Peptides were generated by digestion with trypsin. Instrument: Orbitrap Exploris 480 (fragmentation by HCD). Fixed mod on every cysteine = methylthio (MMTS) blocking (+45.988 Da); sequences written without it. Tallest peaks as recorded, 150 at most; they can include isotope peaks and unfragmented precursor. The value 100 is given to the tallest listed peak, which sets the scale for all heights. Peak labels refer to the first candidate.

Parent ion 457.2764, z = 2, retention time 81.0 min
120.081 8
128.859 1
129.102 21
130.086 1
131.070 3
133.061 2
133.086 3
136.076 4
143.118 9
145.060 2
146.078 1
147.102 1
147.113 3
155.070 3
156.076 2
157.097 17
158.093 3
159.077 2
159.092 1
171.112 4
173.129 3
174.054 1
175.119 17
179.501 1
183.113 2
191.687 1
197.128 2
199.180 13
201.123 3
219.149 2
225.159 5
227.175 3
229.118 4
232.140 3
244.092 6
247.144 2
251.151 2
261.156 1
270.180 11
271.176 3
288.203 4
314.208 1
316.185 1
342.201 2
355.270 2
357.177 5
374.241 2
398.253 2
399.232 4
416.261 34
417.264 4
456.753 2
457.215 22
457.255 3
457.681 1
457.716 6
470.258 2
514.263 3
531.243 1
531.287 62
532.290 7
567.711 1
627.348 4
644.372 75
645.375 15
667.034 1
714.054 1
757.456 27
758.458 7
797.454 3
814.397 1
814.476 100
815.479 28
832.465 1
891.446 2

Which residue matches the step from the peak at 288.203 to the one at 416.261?
The interval measures 128.058 and matches glutamine (Q), residue mass 128.059.

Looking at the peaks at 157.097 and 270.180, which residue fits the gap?
The two peaks differ by 113.083; this matches leucine or isoleucine (L/I), residue mass 113.084.

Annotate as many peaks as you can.
ion	m/z
a2	129.102
internal GL-CO	143.118
b2	157.097
y1-NH3	158.093
internal GL	171.112
y1	175.119
internal LL-CO	199.180
internal LD-CO	201.123
internal LL	227.175
internal LD	229.118
internal DQ	244.092
b3	270.180
y2-NH3	271.176
y2	288.203
internal LLD	342.201
internal LDQ	357.177
y3-H2O	398.253
y3-NH3	399.232
y3	416.261
y3 M+1	417.264
internal LLDQ	470.258
y4-NH3	514.263
y4	531.287
y4 M+1	532.290
y5-NH3	627.348
y5	644.372
y5 M+1	645.375
y6	757.456
y6 M+1	758.458
y7-NH3	797.454
y7	814.476
y7 M+1	815.479

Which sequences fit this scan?
VGLLDQLR - 0.99

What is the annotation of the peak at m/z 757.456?
The peak at m/z 757.456 is y6: the last 6 residues (LLDQLR), charge 1+.

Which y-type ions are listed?
y1, y2, y3, y4, y5, y6 and y7.

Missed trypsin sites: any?
No missed cleavages.

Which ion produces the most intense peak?
Assignment for m/z 814.476: y7, i.e. the last 7 residues (GLLDQLR), charge 1+.